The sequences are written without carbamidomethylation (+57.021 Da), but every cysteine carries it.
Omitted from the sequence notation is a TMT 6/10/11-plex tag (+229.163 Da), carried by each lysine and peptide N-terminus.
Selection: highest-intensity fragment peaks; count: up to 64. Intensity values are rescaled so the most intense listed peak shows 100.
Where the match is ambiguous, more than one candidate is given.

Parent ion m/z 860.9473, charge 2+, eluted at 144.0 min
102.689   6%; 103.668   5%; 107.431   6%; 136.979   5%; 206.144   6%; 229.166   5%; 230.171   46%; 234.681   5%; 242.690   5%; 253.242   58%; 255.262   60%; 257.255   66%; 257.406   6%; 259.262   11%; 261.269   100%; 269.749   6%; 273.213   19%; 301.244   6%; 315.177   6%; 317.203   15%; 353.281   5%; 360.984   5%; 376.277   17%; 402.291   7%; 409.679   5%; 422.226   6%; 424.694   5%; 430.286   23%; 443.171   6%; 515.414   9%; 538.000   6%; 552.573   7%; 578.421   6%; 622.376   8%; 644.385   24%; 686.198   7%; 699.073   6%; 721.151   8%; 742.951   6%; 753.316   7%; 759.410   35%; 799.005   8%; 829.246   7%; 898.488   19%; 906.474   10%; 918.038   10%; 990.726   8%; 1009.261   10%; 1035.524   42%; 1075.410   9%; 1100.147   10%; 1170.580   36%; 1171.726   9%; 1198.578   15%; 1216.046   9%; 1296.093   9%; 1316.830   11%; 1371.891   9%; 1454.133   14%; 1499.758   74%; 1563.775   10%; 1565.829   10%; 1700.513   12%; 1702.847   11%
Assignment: SIVDDFEYM[Oxidation]K (secure)
Mods: oxidation on M9
Molecular formula: C72[13C]8H123N13[15N]2O24S
Calculated mass: 1719.8795 Da
Mass error: +0.3 ppm
Backbone bonds with an ion: 8 of 9
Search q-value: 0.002
Source protein: p24 family protein delta-1 (MGAL_10B083704, A0A8B6EG22)
Location: 147-156
Organism: Mytilus galloprovincialis
Neutral mass: 1719.880 Da
Assigned peaks:
376.277  y(1)
317.203  b(1)
430.286  b(2)
644.385  b(4)
759.410  b(5)
906.474  b(6)
1035.524  b(7)
1198.578  b(8)
622.376  y(3)-CH4SO
898.488  y(5)-CH4SO
402.291  a(2)
230.171  tag ion

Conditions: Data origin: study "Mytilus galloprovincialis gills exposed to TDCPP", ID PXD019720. Biological source: Mytilus galloprovincialis. Experimental condition: run type: fraction series; material: gills; mixed conditions: control, solvent control (acetone) and TDCPP 10 µg/L at 7 and 28 days; extract: high pH reversed-phase peptide fraction; fraction: fraction 4. The proteins had been digested by trypsin. Analysis was carried out on LTQ Orbitrap Elite.